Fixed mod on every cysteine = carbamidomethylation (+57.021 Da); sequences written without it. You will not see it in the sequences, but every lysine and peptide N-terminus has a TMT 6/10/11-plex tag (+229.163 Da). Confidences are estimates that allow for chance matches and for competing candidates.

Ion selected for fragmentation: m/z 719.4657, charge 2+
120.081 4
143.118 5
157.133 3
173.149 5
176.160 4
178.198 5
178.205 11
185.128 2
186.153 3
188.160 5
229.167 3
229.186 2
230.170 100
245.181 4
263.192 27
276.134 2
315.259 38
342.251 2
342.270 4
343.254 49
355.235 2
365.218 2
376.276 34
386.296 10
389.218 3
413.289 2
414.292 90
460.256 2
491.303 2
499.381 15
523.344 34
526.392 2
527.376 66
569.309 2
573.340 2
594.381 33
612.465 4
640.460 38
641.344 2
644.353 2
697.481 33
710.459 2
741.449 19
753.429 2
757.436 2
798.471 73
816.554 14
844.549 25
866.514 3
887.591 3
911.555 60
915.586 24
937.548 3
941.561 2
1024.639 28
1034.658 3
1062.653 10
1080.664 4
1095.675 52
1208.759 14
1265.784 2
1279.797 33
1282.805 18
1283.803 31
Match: IAILGFAFK 0.99
Mods: only the fixed ones
Error: +0.5 ppm
Bond coverage: 8 of 8
From protein: UDP-glucose 6-dehydrogenase (Ugdh, O70475)
Species: Mus musculus
Measured neutral mass: 1436.917 Da
Peak labels:
230.17  whole tag
414.29  b2
798.47  y5
527.38  b3
911.56  y6
1095.68  y8
343.25  b1
315.26  a1
640.46  b4
523.34  y2
376.28  y1
594.38  y3
697.48  b5
1024.64  y7
844.55  b6
915.59  b7
741.45  y4
499.38  a3
816.55  a6
1062.65  b8
386.30  a2
120.08  imm F
612.47  a4
1034.66  a8
389.22  int(LGFA)
157.13  int(AI-CO)
887.59  a7
710.46  precursor-H2O²⁺
185.13  int(AI)
355.24  int(AILG)
276.13  int(GFA)

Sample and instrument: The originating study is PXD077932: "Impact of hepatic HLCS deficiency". The sample comes from Mus musculus. Study of how liver-specific loss of the biotin ligase Hlcs, which removes all biotin-dependent carboxylation, changes the liver proteome. Livers of 24 h fasted Hlcs floxed mice injected with eGFP (control) or iCre virus were pooled in one TMT 10-plex set and fractionated into 24 fractions. Sample details: run type: fraction series; material: liver; genotype: Hlcs floxed; time: 24 h fasted; tmt mix: eGFP-injected control and iCre-injected Hlcs liver knockout; fraction: 23. The sample was digested using trypsin. Fragmentation by HCD; spectra measured on Orbitrap Fusion Lumos.